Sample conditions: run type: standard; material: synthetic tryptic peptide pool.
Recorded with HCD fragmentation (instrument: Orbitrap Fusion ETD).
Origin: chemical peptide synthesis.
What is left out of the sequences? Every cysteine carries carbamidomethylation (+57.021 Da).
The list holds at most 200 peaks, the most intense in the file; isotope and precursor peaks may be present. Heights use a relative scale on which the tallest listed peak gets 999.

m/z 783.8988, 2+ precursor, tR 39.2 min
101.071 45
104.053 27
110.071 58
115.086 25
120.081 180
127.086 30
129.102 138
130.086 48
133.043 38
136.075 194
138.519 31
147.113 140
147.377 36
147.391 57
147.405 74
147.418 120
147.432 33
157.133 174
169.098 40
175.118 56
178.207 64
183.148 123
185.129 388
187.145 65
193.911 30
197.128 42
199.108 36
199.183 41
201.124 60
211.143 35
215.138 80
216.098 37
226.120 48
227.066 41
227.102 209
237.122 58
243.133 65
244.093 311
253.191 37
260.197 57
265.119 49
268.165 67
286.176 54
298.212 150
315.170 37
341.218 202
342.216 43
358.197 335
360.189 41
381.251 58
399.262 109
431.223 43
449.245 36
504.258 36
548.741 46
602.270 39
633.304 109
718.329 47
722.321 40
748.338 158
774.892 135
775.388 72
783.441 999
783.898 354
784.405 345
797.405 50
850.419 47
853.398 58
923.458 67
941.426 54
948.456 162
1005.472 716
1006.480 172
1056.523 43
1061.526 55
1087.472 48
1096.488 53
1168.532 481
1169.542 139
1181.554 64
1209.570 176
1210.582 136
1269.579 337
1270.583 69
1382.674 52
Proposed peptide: LALTYGSLDEEDLK
Reliability: very high
PTMs: none
Elemental formula: C69H111N15O26
Calculated mass: 1565.7825 Da
Mass error: +0.4 ppm
Intensity explained: 57%
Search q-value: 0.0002
Neutral mass: 1565.783 Da
Specificity: one end was not made by the enzyme
Residues the ladder does not order: L1-A2, E11-D12
Peak identities: 147.11 -> y1; 260.20 -> y2; 504.26 -> y4; 633.30 -> y5; 748.34 -> y6; 431.22 -> y7 2+; 948.46 -> y8; 1005.47 -> y9; 1168.53 -> y10; 1269.58 -> y11; 1382.67 -> y12; 185.13 -> b2; 298.21 -> b3; 399.26 -> b4; 129.10 -> y1-H2O; 130.09 -> y1-NH3; 358.20 -> y3-NH3; 381.25 -> b4-H2O; 157.13 -> a2; 774.89 -> parent-H2O 2+; 783.90 -> parent 2+; 187.15 -> int LT-CO; 197.13 -> int LT-H2O; 201.12 -> int SL; 215.14 -> int LT; 237.12 -> int TY-CO; 265.12 -> int TY; 268.17 -> int ALT-H2O; 286.18 -> int ALT; 449.25 -> int ALTY; 136.08 -> immonium Y; 775.39 -> parent-H2O 2+ iso1; 784.41 -> parent 2+ iso1; 1006.48 -> y9 iso1; 1169.54 -> y10 iso1; 1270.58 -> y11 iso1